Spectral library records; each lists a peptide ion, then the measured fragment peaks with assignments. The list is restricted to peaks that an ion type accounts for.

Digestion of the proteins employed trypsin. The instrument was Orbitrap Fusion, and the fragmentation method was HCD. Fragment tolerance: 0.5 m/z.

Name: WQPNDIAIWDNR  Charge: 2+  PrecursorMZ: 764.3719
175.10,11% <y1>;
287.13,13% <a2>;
289.21,43% <y2>;
298.12,71% <b2-NH3>;
315.19,46% <b2>;
404.20,13% <y3>;
590.33,25% <y4>;
607.44,50% <y10^2>;
624.36,13% <b5-NH3>;
703.44,18% <y5>;
704.40,8% <y5 isotope>;
774.44,51% <y6>;
775.44,17% <y6 isotope>;
808.46,9% <b7-NH3>;
887.47,30% <y7>;
888.54,12% <y7 isotope>;
1002.50,19% <y8>;
1003.54,9% <y8 isotope>;
1116.58,16% <y9>;
1213.65,100% <y10>;
1214.64,58% <y10 isotope>
Estimated probability: 0.99

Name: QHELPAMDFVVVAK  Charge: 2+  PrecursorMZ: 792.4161
129.10,31% <y1-H2O>;
147.15,19% <y1>;
201.19,17% <y2-NH3>;
218.23,19% <y2>;
248.17,27% <b2-H2O>;
249.12,65% <b2-NH3>;
266.16,25% <b2>;
317.27,15% <y3>;
377.16,19% <b3-H2O>;
378.18,67% <b3-NH3>;
379.18,19% <b3-NH3 isotope>;
395.21,36% <b3>;
416.28,16% <y4>;
490.21,21% <b4-H2O or y9^2>;
491.23,48% <b4-NH3>;
515.44,17% <y5>;
659.41,31% <b6-NH3>;
660.51,16% <b6-NH3 isotope>;
728.46,30% <y13^2>;
760.46,21% <y7-NH3>;
783.68,100% <precursor-H2O^2>;
1076.63,99% <y10>;
1077.63,52% <y10 isotope>;
1189.84,16% <y11>
Estimated probability: 0.99

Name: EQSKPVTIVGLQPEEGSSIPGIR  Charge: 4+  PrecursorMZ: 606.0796
175.12,9% <y1>;
221.81,18% <y4^2>;
345.27,8% <y3>;
425.32,14% <y4-NH3>;
442.33,100% <y4>;
443.34,27% <y4 isotope>;
520.47,21% <b10^2>;
555.40,12% <y5>;
568.05,10% <b11-H2O^2>;
571.51,29% <y11^2>;
642.43,24% <y6>;
643.42,11% <y6 isotope>;
652.37,11% <b6-NH3>;
729.46,16% <y7>;
752.44,11% <b7-H2O>;
786.49,35% <y8>;
865.47,14% <b8-H2O>;
883.52,10% <b8>;
915.53,32% <y9>;
916.50,24% <y9 isotope>;
1039.60,11% <b10>;
1141.62,15% <y11>
Estimated probability: 0.99

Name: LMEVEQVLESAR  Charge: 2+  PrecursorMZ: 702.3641
175.14,13% <y1>;
217.16,66% <a2>;
228.19,13% <y2-H2O or b2-NH3>;
245.16,60% <b2>;
246.16,17% <y2>;
333.28,24% <y3>;
374.26,53% <b3>;
462.28,27% <y4>;
473.21,14% <b4>;
575.36,70% <y5>;
576.34,27% <y5 isotope>;
674.45,41% <y6>;
675.50,19% <y6 isotope>;
802.47,57% <y7>;
803.46,28% <y7 isotope>;
931.54,100% <y8>;
932.57,52% <y8 isotope>;
1030.57,62% <y9>;
1031.60,41% <y9 isotope>;
1159.70,38% <y10>;
1160.65,34% <y10 isotope>
Estimated probability: 0.99

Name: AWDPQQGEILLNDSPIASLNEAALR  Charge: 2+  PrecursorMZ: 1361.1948
175.05,72% <y1>;
359.12,44% <y3>;
430.32,41% <y4>;
559.34,49% <y5>;
598.23,44% <b5>;
673.33,65% <y6>;
873.51,100% <y8>;
944.49,63% <y9>;
1025.34,87% <b9>;
1154.62,99% <y11>;
1155.62,56% <y11 isotope>;
1175.33,69% <y22^2>
Estimated probability: 0.99

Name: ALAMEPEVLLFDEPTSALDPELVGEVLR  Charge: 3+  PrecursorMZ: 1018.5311
175.13,14% <y1>;
185.11,12% <b2>;
256.24,14% <b3>;
506.52,25% <y9^2>;
573.37,30% <y5>;
672.52,19% <y6>;
785.44,17% <y7>;
798.53,19% <y15^2>;
813.49,10% <a8>;
841.56,25% <b8>;
914.52,13% <y8>;
954.57,23% <b9>;
955.61,10% <b9 isotope>;
1011.67,100% <y9>;
1012.62,55% <y9 isotope>;
1067.61,14% <b10>;
1126.66,43% <y10>;
1127.73,20% <y10 isotope>
Estimated probability: 0.99